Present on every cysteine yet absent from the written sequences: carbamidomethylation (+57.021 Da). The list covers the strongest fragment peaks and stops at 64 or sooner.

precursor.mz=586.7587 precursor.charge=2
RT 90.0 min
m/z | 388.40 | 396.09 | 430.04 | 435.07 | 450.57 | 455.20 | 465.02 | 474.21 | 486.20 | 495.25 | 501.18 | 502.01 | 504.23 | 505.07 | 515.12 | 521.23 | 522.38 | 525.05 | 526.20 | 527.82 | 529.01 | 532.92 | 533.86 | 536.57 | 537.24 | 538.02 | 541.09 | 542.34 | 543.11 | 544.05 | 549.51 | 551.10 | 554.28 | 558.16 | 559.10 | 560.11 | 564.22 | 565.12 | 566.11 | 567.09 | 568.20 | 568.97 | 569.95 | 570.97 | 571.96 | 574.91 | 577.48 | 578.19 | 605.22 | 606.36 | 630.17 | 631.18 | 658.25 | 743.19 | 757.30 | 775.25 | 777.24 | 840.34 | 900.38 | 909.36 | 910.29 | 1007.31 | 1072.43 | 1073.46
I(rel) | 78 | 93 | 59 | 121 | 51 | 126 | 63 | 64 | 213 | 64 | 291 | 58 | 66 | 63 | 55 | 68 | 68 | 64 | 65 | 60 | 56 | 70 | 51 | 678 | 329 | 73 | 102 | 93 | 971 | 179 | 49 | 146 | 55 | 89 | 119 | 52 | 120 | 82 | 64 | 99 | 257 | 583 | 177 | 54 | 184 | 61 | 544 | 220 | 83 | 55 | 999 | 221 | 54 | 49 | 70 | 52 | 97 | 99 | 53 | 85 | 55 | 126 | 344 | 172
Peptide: EDQGISFTEF - 0.90
Modified residues: none | Molecular formula: C52H73N11O20 | Mass error: -0.4 ppm | Bond coverage: 4 of 9 | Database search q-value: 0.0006 | Source protein: Tyrosine--tRNA ligase (tyrS, P0AGK0) | Position in protein: 164-173 | Taxon: Escherichia coli | Precursor neutral mass: 1171.503 Da | Specificity: one end was not made by the enzyme | Stretches of unproven order: E1-G4, S6-F7, T8-E9
Ion assignments:
y3 396.09
y5 630.17
y6 743.19
b4 430.04
b7 777.24
b9 1007.31
a5 515.12
y4 or b5 543.11
parent-H2O^2 577.48
y5+i 631.18

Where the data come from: In terms of species, the sample is from Escherichia coli. The protease here was trypsin. Fragment ions were generated by CID. Fragment masses are of low resolution, good to about 0.5 m/z.